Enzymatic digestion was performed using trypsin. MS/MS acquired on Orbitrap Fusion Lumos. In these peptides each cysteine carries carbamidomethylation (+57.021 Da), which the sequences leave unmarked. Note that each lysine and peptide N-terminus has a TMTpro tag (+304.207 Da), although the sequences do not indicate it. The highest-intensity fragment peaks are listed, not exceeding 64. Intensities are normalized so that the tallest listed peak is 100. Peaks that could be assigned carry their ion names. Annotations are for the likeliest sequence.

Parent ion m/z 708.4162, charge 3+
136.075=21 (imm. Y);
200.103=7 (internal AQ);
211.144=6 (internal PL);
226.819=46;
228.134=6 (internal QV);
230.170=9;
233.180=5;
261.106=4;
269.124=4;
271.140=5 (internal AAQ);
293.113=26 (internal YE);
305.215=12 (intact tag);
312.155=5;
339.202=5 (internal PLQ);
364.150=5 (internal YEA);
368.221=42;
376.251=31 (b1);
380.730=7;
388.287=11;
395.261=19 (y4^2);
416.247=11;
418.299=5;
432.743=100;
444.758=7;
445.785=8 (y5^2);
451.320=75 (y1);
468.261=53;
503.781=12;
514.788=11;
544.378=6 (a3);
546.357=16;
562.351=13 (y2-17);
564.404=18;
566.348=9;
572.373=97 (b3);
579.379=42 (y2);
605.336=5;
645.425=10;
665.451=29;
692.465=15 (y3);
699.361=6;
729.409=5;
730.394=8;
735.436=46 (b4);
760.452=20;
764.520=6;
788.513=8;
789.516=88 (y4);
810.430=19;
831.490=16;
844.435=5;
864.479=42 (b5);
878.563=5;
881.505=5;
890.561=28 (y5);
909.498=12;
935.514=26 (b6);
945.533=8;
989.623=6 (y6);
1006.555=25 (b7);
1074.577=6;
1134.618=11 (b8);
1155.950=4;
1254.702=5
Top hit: APVYEAAQVTPLQK
Conf.: high
PTMs: only the fixed ones
Monoisotopic mass: 2122.2283 Da
Precursor mass error: -0.7 ppm